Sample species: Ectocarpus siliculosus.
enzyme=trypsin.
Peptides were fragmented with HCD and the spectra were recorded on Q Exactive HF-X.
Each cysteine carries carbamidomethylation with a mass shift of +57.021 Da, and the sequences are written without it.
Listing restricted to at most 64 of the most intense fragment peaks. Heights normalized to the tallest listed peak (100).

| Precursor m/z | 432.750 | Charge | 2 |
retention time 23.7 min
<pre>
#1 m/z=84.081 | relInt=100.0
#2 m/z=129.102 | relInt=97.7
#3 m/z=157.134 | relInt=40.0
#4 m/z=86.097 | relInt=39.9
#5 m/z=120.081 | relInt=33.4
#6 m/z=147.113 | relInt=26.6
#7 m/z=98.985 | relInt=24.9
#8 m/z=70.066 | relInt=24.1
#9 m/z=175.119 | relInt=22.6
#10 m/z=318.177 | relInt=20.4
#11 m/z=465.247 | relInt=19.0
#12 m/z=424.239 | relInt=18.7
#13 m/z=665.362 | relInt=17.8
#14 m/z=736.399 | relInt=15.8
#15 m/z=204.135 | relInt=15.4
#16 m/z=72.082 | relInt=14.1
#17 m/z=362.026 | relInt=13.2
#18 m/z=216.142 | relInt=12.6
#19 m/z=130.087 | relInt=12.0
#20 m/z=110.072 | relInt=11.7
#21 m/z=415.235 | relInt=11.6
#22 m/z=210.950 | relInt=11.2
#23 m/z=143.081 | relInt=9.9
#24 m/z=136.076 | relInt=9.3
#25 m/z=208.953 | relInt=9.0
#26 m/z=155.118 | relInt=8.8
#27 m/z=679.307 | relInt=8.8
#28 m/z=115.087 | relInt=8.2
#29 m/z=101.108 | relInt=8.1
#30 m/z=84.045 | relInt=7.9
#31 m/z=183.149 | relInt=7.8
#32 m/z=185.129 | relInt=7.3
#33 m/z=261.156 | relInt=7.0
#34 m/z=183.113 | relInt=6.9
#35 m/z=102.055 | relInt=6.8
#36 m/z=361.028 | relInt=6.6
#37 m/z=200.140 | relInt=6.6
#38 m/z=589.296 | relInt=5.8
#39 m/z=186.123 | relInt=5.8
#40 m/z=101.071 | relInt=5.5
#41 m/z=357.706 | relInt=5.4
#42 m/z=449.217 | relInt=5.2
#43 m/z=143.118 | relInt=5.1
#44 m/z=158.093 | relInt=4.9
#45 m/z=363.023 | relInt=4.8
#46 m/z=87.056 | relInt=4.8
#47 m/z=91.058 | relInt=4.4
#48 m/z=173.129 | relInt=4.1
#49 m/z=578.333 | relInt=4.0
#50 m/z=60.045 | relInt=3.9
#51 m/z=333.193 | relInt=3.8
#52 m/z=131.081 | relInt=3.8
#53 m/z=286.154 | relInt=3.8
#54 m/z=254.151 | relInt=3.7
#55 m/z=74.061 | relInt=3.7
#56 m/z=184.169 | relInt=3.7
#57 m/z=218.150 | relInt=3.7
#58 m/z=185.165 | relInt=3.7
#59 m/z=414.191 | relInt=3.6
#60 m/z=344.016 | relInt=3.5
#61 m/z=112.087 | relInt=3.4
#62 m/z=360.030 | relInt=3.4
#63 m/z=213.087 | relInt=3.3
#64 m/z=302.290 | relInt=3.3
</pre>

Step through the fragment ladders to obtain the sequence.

A neutral mass of 863.485 Da follows from the precursor at m/z 432.750 with charge 2+.

y series read C-terminus first; origin at water plus a proton (19.018):
y1 147.113: +128.095 = K
y2 204.135: +57.022 = G
y3 261.156: +57.021 = G
y4 318.177: +57.021 = G
y5 465.247: +147.070 = F
y6 578.333: +113.086 = L/I
y7 665.362: +87.029 = S
y8 736.399: +71.037 = A
Gap from the last y ion to MH+: 128.09 = K

The matched peptide is KASIFGGGK, calculated mass 863.487 Da. The mass differences alone cannot distinguish L from I.

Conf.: almost certain, 99%
Peak annotations:
84.081  immonium K-NH3
129.102  y1-H2O
86.097  immonium L/I
120.081  immonium F
147.113  y1
318.177  y4
465.247  y5
424.239  precursor-NH3²⁺
665.362  y7
736.399  y8
204.135  y2
130.087  y1-NH3
101.108  a1
261.156  y3
183.113  b2-NH3
200.140  b2
186.123  y2-H2O
578.333  y6
60.045  immonium S